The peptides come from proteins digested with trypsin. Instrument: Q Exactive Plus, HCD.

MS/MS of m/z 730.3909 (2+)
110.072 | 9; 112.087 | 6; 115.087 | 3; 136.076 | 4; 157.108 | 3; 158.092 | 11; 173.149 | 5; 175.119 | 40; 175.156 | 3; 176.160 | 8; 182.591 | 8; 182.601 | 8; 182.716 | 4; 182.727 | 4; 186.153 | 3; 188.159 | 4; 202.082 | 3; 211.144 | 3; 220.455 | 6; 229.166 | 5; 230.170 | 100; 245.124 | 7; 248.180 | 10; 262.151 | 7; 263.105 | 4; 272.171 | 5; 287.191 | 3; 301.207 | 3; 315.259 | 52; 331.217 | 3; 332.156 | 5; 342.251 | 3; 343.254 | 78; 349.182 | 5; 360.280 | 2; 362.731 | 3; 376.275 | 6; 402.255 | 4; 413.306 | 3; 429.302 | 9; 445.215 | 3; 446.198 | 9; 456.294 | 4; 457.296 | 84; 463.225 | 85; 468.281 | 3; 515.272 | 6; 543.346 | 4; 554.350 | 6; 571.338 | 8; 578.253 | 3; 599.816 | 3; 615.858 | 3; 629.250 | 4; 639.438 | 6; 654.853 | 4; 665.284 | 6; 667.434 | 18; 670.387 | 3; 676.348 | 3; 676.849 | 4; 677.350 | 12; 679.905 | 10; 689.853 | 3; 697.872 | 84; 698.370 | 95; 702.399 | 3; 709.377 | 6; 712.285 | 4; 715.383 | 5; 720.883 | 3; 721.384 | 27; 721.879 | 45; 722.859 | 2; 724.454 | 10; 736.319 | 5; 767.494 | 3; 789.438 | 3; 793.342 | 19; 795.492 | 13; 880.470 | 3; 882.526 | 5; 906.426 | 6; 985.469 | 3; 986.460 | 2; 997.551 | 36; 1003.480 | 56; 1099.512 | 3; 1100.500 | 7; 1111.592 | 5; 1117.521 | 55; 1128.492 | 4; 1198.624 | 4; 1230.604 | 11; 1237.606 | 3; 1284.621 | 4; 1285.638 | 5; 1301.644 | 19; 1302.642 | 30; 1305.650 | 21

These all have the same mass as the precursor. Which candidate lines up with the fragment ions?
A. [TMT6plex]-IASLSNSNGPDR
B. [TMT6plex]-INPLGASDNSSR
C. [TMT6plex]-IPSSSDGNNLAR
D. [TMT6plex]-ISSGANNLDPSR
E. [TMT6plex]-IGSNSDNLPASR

[TMT6plex]-INPLGASDNSSR, labeled B.

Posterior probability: 0.99
Fragment assignments: 175.119 = y1+, 262.151 = y2+, 349.182 = y3+, 463.225 = y4+, 578.253 = y5+, 665.284 = y6+, 736.319 = y7+, 793.342 = y8+, 906.426 = y9+, 1003.480 = y10+, 1117.521 = y11+, 343.254 = b1+, 457.296 = b2+, 554.350 = b3+, 667.434 = b4+, 724.454 = b5+, 795.492 = b6+, 882.526 = b7+, 997.551 = b8+, 1111.592 = b9+, 1198.624 = b10+, 157.108 = y1-H2O+, 158.092 = y1-NH3+, 245.124 = y2-NH3+, 332.156 = y3-NH3+, 445.215 = y4-H2O+, 446.198 = y4-NH3+, 985.469 = y10-H2O+, 986.460 = y10-NH3+, 1099.512 = y11-H2O+, 1100.500 = y11-NH3+, 315.259 = a1+, 429.302 = a2+, 639.438 = a4+, 767.494 = a6+, 721.384 = precursor-H2O++, 721.879 = precursor-NH3++, 202.082 = internal-NS, 211.144 = internal-PL, 112.087 = Imm-R-NH3, 230.170 = cleaved tag